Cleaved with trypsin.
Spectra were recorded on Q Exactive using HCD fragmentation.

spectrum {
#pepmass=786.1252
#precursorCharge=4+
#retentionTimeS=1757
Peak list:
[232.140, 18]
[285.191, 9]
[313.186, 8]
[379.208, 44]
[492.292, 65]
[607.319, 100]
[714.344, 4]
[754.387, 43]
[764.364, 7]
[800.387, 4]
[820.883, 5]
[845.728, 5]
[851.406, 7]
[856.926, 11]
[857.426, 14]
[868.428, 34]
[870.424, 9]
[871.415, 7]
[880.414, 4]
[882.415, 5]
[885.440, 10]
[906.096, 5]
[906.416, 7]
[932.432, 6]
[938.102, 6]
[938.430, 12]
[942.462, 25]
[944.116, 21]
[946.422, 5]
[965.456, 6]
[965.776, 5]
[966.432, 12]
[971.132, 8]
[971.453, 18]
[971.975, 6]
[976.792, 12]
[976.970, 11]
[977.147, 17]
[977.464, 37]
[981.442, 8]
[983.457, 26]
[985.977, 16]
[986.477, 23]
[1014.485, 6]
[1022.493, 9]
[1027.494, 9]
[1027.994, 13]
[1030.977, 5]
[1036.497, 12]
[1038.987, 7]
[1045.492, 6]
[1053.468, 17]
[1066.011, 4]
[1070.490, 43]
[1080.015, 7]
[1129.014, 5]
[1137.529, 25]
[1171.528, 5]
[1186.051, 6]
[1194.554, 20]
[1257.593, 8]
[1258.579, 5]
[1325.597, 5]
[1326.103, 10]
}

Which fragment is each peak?
y2	232.140
y3	379.208
y4	492.292
y5	607.319
y6	754.387
y7	868.428
y8	983.457
y9	1070.490
y10	1171.528
y11	1258.579
y25 3+	976.792
b4	313.186
b12	1257.593
b14 2+	800.387
b15 2+	856.926
b16 2+	885.440
b17 2+	942.462
b18 2+	985.977
b19 2+	1036.497
b20 2+	1080.015
b21 2+	1137.529
b22 2+	1194.554
b23 3+	845.728
b24 2+	1325.597
y7-NH3	851.406
y8-NH3	966.432
y9-NH3	1053.468
b10-H2O	1027.494
b18-H2O 2+	976.970
b18-NH3 2+	977.464
b19-NH3 2+	1027.994
b21-NH3 2+	1129.014
a4	285.191
b15 2+ isotope	857.426
b18 2+ isotope	986.477
b24 2+ isotope	1326.103

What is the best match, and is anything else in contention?
GGVVNAFDREPDRWLGNSTSDNFDLFGR (0.99)

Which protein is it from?
TonB-dependent outer membrane receptor ChvT (chvT, A0A0H3CCA6), residues 1056 to 1083.

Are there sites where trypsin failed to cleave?
Count: 2. Location: after R9 and R13.